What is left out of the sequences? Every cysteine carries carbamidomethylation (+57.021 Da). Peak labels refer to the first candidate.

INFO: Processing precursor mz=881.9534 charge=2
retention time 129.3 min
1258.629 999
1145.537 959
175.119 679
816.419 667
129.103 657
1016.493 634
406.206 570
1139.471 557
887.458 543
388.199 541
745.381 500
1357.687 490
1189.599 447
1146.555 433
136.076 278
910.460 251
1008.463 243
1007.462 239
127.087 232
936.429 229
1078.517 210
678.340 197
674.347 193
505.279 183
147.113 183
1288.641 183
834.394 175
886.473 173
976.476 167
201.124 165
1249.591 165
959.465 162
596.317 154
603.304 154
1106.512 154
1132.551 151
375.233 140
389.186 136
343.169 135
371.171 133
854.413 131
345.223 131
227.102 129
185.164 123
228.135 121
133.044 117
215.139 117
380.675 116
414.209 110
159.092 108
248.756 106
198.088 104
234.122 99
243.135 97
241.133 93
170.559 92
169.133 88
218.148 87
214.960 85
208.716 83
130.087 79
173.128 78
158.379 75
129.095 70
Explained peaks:
175.119 → y1
345.223 → y3
603.304 → y5
674.347 → y6
745.381 → y7
816.419 → y8
887.458 → y9
1016.493 → y10
1145.537 → y11
1258.629 → y12
1357.687 → y13
406.206 → b3
505.279 → b4
388.199 → b3-H2O
389.186 → b3-NH3
215.139 → int LE-CO
243.135 → int LE
Peptide call: (carb)-FSKVLEEAAAAEEGLR - 0.99
Theoretical neutral mass: 1761.8897 Da
Precursor error: +1.4 ppm
Explained intensity: 48%
Precursor neutral mass: 1761.892 Da

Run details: Source organism: Homo sapiens. Conditions of this sample: strain: LoVo. Enzyme: trypsin. Fragmentation was done with HCD.